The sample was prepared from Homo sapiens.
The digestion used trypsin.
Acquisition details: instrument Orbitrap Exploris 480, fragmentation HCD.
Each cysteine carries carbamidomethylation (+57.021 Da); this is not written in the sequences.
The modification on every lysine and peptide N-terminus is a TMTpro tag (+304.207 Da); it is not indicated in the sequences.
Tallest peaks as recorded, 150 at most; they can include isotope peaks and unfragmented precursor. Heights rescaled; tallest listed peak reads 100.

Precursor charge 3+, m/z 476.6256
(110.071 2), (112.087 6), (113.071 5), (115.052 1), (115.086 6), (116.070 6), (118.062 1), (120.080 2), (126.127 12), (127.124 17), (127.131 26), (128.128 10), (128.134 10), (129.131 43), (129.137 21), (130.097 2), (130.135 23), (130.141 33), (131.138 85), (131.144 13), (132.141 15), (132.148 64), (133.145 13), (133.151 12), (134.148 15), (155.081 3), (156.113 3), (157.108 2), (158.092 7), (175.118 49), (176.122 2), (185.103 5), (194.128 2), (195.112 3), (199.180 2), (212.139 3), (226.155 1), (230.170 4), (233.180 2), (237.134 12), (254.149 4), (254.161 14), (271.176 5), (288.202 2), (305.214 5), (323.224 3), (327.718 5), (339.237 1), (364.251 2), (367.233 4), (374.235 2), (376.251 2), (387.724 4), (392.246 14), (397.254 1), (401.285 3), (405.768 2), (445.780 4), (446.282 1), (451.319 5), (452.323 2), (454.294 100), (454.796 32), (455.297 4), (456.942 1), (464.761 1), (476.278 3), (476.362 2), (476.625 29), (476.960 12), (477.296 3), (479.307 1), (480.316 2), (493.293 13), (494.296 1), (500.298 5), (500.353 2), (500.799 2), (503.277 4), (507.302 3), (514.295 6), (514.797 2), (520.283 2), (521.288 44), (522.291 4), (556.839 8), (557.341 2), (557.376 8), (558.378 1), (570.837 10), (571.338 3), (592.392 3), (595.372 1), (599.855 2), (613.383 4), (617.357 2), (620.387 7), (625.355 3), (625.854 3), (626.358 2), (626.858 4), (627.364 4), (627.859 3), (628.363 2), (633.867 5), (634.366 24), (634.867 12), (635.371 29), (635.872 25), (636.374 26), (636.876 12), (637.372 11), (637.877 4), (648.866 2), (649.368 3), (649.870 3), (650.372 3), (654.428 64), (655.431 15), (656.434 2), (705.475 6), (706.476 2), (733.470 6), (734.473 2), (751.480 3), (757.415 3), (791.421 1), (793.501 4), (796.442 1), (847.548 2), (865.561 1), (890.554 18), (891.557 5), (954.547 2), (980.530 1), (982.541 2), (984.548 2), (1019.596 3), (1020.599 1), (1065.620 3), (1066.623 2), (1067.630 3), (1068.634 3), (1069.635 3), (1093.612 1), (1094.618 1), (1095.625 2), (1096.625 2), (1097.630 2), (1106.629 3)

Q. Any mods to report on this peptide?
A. No, nothing to report.

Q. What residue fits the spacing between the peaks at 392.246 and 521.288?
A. The gap comes to 129.042. The residue that fits is glutamate (E), residue mass 129.043.

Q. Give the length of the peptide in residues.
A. Residues: 10.

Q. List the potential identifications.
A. SEPRPGVLLR
Match probability: 99%

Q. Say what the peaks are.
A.
112.09	imm. R-NH3
126.13	reporter
127.12	reporter
127.13	reporter
128.13	reporter
128.13	reporter
129.13	reporter
129.14	reporter
130.14	reporter
130.14	reporter
131.14	reporter
131.14	reporter
132.14	reporter
132.15	reporter
133.15	reporter
133.15	reporter
134.15	reporter
155.08	internal-PG
157.11	y1-H2O
158.09	y1-NH3
175.12	y1
176.12	y1 13C
254.15	internal-PGV
254.16	internal-PR
271.18	y2-NH3
288.20	y2
305.21	cleaved tag
327.72	y6^2
364.25	a1
367.23	internal-PGVL
387.72	b4^2
392.25	b1
397.25	y7-NH3^2
401.29	y3
405.77	y7^2
445.78	y8-NH3^2
446.28	y8-NH3^2 13C
454.29	y8^2
454.80	y8^2 13C
455.30	y8^2 13C2
464.76	b6^2
476.63	parent^3
476.96	parent^3 13C
477.30	parent^3 13C2
480.32	internal-PGVLL
493.29	a2
494.30	a2 13C
500.35	y4
503.28	b2-H2O
507.30	internal-PRPGV
514.30	b7^2
514.80	b7^2 13C
521.29	b2
522.29	b2 13C
557.38	y5
558.38	y5 13C
570.84	b8^2
571.34	b8^2 13C
620.39	internal-PRPGVL
654.43	y6
655.43	y6 13C
656.43	y6 13C2
757.42	b4-NH3
793.50	y7-NH3
890.55	y8-NH3
891.56	y8-NH3 13C
1019.60	y9-NH3
1020.60	y9-NH3 13C

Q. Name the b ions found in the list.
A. b1, b2, b4, b6, b7 and b8.